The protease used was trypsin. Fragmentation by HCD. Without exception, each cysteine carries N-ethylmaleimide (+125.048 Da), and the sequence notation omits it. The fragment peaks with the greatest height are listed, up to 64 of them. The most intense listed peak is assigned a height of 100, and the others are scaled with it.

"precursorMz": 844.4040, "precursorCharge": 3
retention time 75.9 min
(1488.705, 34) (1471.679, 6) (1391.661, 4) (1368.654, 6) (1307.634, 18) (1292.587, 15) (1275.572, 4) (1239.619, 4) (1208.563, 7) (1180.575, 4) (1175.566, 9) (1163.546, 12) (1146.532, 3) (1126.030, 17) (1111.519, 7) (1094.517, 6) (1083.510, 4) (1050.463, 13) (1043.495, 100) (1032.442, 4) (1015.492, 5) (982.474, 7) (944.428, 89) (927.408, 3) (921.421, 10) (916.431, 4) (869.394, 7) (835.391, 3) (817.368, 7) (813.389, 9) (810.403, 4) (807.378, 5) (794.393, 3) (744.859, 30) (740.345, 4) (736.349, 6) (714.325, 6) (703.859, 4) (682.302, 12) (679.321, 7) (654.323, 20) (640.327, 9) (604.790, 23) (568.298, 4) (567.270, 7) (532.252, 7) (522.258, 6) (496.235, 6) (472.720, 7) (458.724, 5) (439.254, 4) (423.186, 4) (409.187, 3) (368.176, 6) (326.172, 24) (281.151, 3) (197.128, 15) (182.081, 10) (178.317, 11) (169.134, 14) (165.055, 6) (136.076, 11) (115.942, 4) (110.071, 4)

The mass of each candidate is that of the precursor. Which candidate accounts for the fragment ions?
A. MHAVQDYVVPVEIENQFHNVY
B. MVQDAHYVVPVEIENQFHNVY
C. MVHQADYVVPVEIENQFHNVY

The answer is MVHQADYVVPVEIENQFHNVY, option C. b and y ions with a match: 24 for A, 23 for B and 26 for C.

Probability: 0.99
Interpreted peaks: 182.081 [y1]; 281.151 [y2]; 532.252 [y4]; 679.321 [y5]; 807.378 [y6]; 921.421 [y7]; 1050.463 [y8]; 1163.546 [y9]; 1292.587 [y10]; 1391.661 [y11]; 1488.705 [y12]; 744.859 [y12 2+]; 794.393 [y13 2+]; 368.176 [b3]; 496.235 [b4]; 567.270 [b5]; 682.302 [b6]; 423.186 [b7 2+]; 944.428 [b8]; 472.720 [b8 2+]; 1043.495 [b9]; 522.258 [b9 2+]; 1239.619 [b11]; 1368.654 [b12]; 1126.030 [b19 2+]; 1175.566 [b20 2+]; 1032.442 [y8-H2O]; 1146.532 [y9-NH3]; 1275.572 [y10-NH3]; 1471.679 [y12-NH3]; 736.349 [y12-NH3 2+]; 927.408 [b8-NH3]; 916.431 [a8]; 169.134 [int VP-CO]; 197.128 [int VP]; 326.172 [int PVE]; 439.254 [int PVEI]; 568.298 [int PVEIE]; 110.071 [imm(H)]; 136.076 [imm(Y)]